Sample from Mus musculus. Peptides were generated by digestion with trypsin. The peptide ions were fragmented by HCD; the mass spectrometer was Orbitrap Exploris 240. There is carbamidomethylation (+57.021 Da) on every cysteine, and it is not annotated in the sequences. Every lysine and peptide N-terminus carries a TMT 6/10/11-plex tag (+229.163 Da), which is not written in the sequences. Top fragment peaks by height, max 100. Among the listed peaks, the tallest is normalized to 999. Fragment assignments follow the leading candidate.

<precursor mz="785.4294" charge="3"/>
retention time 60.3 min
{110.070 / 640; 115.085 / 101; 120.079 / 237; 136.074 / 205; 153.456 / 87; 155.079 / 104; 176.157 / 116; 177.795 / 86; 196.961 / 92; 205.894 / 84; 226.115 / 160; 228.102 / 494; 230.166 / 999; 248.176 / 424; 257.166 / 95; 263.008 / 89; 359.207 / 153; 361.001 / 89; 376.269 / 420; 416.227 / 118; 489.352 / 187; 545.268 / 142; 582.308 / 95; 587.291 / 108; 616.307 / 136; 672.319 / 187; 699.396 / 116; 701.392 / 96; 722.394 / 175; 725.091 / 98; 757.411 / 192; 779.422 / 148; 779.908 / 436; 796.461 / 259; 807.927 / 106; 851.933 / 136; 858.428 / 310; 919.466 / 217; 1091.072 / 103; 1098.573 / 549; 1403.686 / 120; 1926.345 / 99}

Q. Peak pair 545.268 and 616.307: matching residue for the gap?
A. Difference 71.039, in line with alanine (A) (residue mass 71.037).

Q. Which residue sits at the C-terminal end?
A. That is lysine (K).

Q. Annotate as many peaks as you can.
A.
376.269: y1
489.352: y2
796.461: y5
699.396: y8 2+
359.207: b1
416.227: b2
545.268: b3
616.307: b4
858.428: b6
722.394: b9 2+
779.908: b10 2+
851.933: b12 2+
779.422: precursor-H2O 3+
701.392: internal VKEN[Deamidated]
136.074: imm Y
230.166: whole tag

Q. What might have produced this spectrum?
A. {"EGEALEVKEN[Deamidated]SGYLK": "confident, 99%"}

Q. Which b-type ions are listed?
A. b1, b2, b3, b4, b6, b9, b10 and b12.

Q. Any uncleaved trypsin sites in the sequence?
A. 1 in total, after K8.

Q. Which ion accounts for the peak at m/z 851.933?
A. m/z: 851.933 | Ion: b12 2+ | Description: the first 12 residues (EGEALEVKENSG), charge 2+

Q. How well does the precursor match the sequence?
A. The deviation from the calculated m/z of 785.4401 is -13.7 ppm.